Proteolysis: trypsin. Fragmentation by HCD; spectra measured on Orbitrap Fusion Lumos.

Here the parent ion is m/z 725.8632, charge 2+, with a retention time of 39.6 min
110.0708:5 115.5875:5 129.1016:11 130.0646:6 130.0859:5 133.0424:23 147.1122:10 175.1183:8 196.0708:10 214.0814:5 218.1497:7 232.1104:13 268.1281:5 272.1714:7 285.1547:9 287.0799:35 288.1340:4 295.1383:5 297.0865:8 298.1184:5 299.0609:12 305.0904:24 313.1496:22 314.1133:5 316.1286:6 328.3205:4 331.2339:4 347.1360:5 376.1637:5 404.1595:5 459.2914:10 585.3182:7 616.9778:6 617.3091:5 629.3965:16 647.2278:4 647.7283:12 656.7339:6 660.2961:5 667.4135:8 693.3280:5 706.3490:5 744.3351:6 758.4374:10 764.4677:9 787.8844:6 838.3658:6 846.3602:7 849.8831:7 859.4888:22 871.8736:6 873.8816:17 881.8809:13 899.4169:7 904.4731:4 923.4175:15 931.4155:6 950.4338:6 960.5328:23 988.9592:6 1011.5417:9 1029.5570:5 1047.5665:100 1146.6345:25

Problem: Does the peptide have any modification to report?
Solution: Yes. Reportable: carbamidomethylation on C3.

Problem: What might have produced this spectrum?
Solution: GSC(+57.02)VSTTEGIQLAK
Probability correct: 99%
Lower-ranked matches: none

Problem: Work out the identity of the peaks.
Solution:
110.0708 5 unknown
115.5875 5 unknown
129.1016 11 y1-H2O
130.0646 6 unknown
130.0859 5 y1-NH3
133.0424 23 imm(C(cam))
147.1122 10 y1
175.1183 8 unknown
196.0708 10 unknown
214.0814 5 unknown
218.1497 7 y2
232.1104 13 unknown
268.1281 5 unknown
272.1714 7 unknown
285.1547 9 unknown
287.0799 35 b3-H2O
288.1340 4 unknown
295.1383 5 unknown
297.0865 8 unknown
298.1184 5 unknown
299.0609 12 unknown
305.0904 24 b3
313.1496 22 unknown
314.1133 5 unknown
316.1286 6 unknown
328.3205 4 unknown
331.2339 4 y3
347.1360 5 internal SC(+57.02)V
376.1637 5 a4
404.1595 5 b4
459.2914 10 y4
585.3182 7 unknown
616.9778 6 unknown
617.3091 5 unknown
629.3965 16 y6
647.2278 4 unknown
647.7283 12 unknown
656.7339 6 unknown
660.2961 5 unknown
667.4135 8 unknown
693.3280 5 unknown
706.3490 5 unknown
744.3351 6 unknown
758.4374 10 y7
764.4677 9 unknown
787.8844 6 unknown
838.3658 6 unknown
846.3602 7 unknown
849.8831 7 unknown
859.4888 22 y8
871.8736 6 unknown
873.8816 17 unknown
881.8809 13 unknown
899.4169 7 unknown
904.4731 4 unknown
923.4175 15 unknown
931.4155 6 unknown
950.4338 6 unknown
960.5328 23 y9
988.9592 6 unknown
1011.5417 9 unknown
1029.5570 5 y10-H2O
1047.5665 100 y10
1146.6345 25 y11

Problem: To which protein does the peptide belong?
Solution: Rho-related BTB domain-containing protein 3 (RHOBTB3, O94955), residues 153 to 166.

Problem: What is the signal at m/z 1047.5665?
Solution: The ion observed at m/z 1047.5665 is y10. It represents the last 10 residues (STTEGIQLAK), charge 1+.